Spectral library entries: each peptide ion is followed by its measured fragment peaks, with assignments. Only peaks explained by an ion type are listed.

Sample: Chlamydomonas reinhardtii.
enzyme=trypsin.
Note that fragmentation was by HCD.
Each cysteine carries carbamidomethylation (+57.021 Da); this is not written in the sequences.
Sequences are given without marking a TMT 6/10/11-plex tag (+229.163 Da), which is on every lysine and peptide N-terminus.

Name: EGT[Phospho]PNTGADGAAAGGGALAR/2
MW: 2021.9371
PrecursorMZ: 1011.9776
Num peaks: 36
112.09 2 immonium R-NH3
158.09 2 y1-NH3
175.12 13 y1
230.17 14 cleaved tag
331.22 6 a1
342.21 1 y3-NH3
359.21 14 b1
359.23 1 y3
416.23 8 b2
499.27 100 b3-H3PO4
544.32 1 y6
584.31 1 y7-NH3
596.32 1 b4-H3PO4
601.34 4 y7
672.37 5 y8
710.36 4 b5-H3PO4
743.41 5 y9
811.41 1 b6-H3PO4
814.45 1 y10
868.43 1 b7-H3PO4
871.47 54 y11
962.98 79 precursor-H3PO4²⁺
986.50 4 y12
1054.50 11 b9-H3PO4
1057.53 3 y13
1114.55 9 y14
1182.55 4 b11-H3PO4
1215.60 6 y15
1253.59 1 b12-H3PO4
1311.64 1 y16-H2O
1324.63 2 b13-H3PO4
1329.65 3 y16
1408.68 6 y17-H2O
1409.67 4 y17-NH3
1426.70 54 y17
1509.73 1 y18-H3PO4
How sure: 99%

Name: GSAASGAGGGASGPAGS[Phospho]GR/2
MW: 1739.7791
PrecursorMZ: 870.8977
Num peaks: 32
112.09 1 immonium R-NH3
158.09 3 y1-NH3
175.12 3 y1
230.17 8 cleaved tag
232.14 7 y2
287.19 5 b1
346.23 2 a2
358.18 1 y4-H3PO4
374.22 5 b2
417.26 3 a3
445.26 9 b3
516.29 10 b4
526.27 2 y6-H3PO4
575.33 2 a5
583.29 3 y7-H3PO4
603.33 5 b5
660.35 6 b6
731.39 6 b7
788.41 4 b8
821.90 100 precursor-H3PO4²⁺
845.43 4 b9
855.41 2 y11-H3PO4
902.45 4 b10
912.43 4 y12-H3PO4
945.49 1 a11
973.49 4 b11
1040.48 6 y14-H3PO4
1060.52 6 b12
1117.54 6 b13
1127.52 6 y15-H3PO4
1198.55 5 y16-H3PO4
1285.63 4 b15
How sure: 99%

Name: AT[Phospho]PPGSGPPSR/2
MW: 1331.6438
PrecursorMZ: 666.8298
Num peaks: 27
112.09 3 immonium R-NH3
155.08 1 internal PG
175.12 6 y1
230.17 19 cleaved tag
273.21 10 a1
301.21 15 b1
384.24 100 b2-H3PO4
396.19 1 internal PPGSG
417.22 1 y9-H2O²⁺
438.24 1 y4-H2O
439.23 3 y4-NH3
454.22 1 a2
456.25 3 y4
482.22 5 b2
513.27 3 y5
600.31 1 y6
617.84 77 precursor-H3PO4²⁺
657.33 1 y7
736.37 1 y8-H2O
737.36 2 y8-NH3
754.38 6 y8
779.42 5 b7-H3PO4
833.42 14 y9-H2O
834.41 8 y9-NH3
851.43 78 y9
877.40 1 b7
934.47 7 y10-H3PO4
How sure: 99%